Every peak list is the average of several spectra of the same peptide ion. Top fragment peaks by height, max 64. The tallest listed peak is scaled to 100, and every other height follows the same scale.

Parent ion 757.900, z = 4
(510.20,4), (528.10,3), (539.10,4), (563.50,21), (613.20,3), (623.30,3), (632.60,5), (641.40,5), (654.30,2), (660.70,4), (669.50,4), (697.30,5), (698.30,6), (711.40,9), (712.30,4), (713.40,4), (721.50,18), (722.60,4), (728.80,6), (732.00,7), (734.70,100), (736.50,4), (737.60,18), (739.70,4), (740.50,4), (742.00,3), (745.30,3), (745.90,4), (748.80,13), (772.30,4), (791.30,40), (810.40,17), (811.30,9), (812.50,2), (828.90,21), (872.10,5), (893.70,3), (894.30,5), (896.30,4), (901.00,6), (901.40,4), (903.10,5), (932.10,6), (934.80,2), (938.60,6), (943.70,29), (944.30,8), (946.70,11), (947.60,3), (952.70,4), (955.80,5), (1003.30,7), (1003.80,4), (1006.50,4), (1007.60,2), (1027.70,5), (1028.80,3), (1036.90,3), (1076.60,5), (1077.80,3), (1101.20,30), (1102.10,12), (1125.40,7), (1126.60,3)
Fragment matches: {"654.30": "y6", "711.40": "y7", "810.40": "y8", "563.50": "y11++", "946.70": "y18++", "734.70": "y21+++", "791.30": "y23+++", "828.90": "y24+++", "943.70": "b18-H2O++", "1101.20": "y21++ or b21-H2O++", "712.30": "y7 iso1", "811.30": "y8 iso1"}
Proposed sequence: QSLSEIGIPVLSNDTHIVPAM(+15.99)VGDAHLAK, very strong
PTMs: oxidation on M21
Share of listed intensity explained: 53%
Cleavages seen: 8 of 28
Protein match: 5-aminolevulinate synthase, mitochondrial (hem1, O14092)
Location: 443-471
Organism: Schizosaccharomyces pombe
Order not shown by the fragments: Q1-E5, G7-I8, P9-L11, S12-V18, P19-M21, D24-K29

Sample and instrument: The sample comes from Schizosaccharomyces pombe. Precursors were fragmented using CID. Fragment m/z values are accurate only to about 0.5.